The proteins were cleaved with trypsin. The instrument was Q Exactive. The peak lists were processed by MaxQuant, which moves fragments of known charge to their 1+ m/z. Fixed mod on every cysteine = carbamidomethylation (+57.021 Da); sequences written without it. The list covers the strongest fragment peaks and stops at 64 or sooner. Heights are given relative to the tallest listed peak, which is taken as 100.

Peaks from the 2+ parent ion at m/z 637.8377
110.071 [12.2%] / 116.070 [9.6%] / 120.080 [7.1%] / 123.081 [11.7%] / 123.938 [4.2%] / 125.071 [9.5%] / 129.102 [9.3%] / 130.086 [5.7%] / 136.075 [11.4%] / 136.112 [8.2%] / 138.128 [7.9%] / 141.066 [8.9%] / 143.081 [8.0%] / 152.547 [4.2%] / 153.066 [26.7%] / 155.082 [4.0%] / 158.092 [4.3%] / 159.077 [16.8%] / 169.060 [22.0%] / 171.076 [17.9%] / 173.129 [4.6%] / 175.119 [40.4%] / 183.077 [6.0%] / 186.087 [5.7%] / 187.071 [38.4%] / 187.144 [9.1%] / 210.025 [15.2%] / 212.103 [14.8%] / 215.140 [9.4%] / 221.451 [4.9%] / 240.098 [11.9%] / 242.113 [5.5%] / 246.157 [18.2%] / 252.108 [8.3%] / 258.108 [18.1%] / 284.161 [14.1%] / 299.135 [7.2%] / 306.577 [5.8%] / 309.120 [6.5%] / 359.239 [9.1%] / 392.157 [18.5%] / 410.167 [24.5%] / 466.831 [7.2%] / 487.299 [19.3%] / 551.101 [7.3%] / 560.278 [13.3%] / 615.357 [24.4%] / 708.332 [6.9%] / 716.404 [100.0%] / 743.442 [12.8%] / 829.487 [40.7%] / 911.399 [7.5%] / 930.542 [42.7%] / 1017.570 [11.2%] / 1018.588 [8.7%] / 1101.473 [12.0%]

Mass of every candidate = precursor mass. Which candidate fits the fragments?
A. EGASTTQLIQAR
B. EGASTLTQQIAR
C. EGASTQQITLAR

Option: B; peptide: EGASTLTQQIAR.

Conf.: 0.90
Alternatives: EGASTITQQLAR, probability 0.05
What each peak is under the best match: {"158.092": "y1-NH3+", "159.077": "a2+", "169.060": "b2-H2O+", "175.119": "y1+", "187.071": "b2+", "187.144": "int TL-CO", "215.140": "int TL", "240.098": "b3-H2O+", "246.157": "y2+", "258.108": "b3+", "359.239": "y3+", "487.299": "y4+", "615.357": "y5+", "716.404": "y6+", "829.487": "y7+", "930.542": "y8+", "1017.570": "y9+"}